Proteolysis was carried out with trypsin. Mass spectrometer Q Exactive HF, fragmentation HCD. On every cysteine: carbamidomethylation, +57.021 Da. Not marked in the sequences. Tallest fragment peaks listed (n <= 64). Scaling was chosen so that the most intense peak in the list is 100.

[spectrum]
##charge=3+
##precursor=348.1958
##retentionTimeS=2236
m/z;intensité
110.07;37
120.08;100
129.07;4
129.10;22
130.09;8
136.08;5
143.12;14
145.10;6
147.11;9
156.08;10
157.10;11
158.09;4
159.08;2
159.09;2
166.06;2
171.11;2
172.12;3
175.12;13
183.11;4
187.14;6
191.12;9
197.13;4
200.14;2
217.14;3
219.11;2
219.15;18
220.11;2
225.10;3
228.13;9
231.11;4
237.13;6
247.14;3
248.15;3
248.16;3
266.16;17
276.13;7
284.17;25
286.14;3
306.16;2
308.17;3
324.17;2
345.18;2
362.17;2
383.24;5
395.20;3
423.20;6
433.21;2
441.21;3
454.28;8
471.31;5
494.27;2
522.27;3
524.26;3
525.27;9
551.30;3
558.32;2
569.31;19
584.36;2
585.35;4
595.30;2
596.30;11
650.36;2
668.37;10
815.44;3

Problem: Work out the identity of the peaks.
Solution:
147.11 → y1
284.17 → y2
383.24 → y3
454.28 → y4
569.31 → y5
668.37 → y6
815.44 → y7
157.10 → b2
228.13 → b3
130.09 → y1-NH3
266.16 → y2-H2O
551.30 → y5-H2O
650.36 → y6-H2O
129.10 → a2
200.14 → a3
129.07 → int. GA
143.12 → int. AV-CO
171.11 → int. AV
191.12 → int. AF-CO
219.11 → int. AF
219.15 → int. FV-CO
237.13 → int. VH
247.14 → int. FV
276.13 → int. GAF
286.14 → int. VDA
308.17 → int. AVH
362.17 → int. FVD
423.20 → int. DAVH
433.21 → int. AFVD
110.07 → immonium H
120.08 → immonium F

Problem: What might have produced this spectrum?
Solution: VGAFVDAVHK
Estimated probability: 0.99

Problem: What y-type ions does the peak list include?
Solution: y1, y2, y3, y4, y5, y6 and y7.

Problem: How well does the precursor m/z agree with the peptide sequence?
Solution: m/z calculated: 348.1942. Resulting error: +4.6 ppm.

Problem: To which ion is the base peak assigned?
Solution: m/z 120.08 is identified as immonium F, representing the immonium ion of phenylalanine.